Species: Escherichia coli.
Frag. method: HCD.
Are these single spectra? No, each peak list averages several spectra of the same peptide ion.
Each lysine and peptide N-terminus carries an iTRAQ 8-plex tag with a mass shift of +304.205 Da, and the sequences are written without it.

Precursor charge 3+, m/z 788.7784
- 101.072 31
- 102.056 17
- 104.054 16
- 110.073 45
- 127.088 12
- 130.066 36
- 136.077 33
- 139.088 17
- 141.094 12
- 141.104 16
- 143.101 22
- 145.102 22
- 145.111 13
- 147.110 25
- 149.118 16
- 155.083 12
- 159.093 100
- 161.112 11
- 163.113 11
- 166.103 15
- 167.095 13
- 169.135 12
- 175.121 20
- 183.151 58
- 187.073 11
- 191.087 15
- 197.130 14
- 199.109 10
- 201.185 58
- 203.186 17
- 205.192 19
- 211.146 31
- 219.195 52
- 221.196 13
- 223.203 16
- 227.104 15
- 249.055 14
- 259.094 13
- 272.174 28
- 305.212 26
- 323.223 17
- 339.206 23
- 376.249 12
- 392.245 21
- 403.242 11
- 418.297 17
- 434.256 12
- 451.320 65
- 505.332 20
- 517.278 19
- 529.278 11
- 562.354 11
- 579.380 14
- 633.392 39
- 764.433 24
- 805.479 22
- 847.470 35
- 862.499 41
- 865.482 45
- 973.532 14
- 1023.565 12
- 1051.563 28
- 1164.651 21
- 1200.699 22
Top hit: SIQMTWLPIQGPEQK
Assignment confidence: 0.99
Other possibilities: none
Modifications: only the fixed ones; Chemical formula: C93[13C]14H174N26[15N]2O29S; Share of listed intensity explained: 44%; Taxon: Escherichia coli; Stretches of unproven order: P8-Q10, P12-E13
Peaks accounted for: imm W 159.093; y1 451.320; b5 865.482; y5 862.499; b3 633.392; b5-H2O 847.470; imm Q 101.072; b6 1051.563; whole tag 305.212; b4 764.433; internal-PIQ 339.206; y8 1200.699; y4 805.479; b7 1164.651; b1 392.245; b2 505.332; imm E 102.056; imm M 104.054; y2 579.380; y6-NH3 973.532; a6 1023.565; y4 2+ 403.242; y2-NH3 562.354